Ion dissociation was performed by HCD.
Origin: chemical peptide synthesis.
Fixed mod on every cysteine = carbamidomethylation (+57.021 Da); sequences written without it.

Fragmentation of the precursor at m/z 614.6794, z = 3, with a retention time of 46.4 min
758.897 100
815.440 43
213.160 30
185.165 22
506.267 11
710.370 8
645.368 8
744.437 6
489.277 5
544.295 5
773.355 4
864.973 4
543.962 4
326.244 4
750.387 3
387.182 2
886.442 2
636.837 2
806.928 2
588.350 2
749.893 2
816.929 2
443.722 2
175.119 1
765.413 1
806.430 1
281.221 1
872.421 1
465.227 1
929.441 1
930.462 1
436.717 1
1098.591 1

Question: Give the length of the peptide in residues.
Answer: Number of residues: 17.

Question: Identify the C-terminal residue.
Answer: R, that is, arginine.

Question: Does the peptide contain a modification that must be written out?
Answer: No.

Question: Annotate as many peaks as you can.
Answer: y(14)^2 = 758.90 | y(15)^2 = 815.44 | b(2) = 213.16 | a(2) = 185.17 | y(14)^3 = 506.27 | y(13)^2 = 710.37 | y(6) = 645.37 | y(7) = 744.44 | y(4) = 489.28 | y(15)^3 iso1 = 544.30 | y(16)^2 = 864.97 | y(15)^3 = 543.96 | b(3) = 326.24 | y(14)-NH3^2 = 750.39 | y(12)^2 = 636.84 | y(15)-NH3^2 = 806.93 | y(5) = 588.35 | y(14)-H2O^2 = 749.89 | y(1) = 175.12 | y(15)-H2O^2 = 806.43 | b(10) = 1098.59

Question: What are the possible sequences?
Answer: LVLPFARDADVGVNSLR - confident, 99%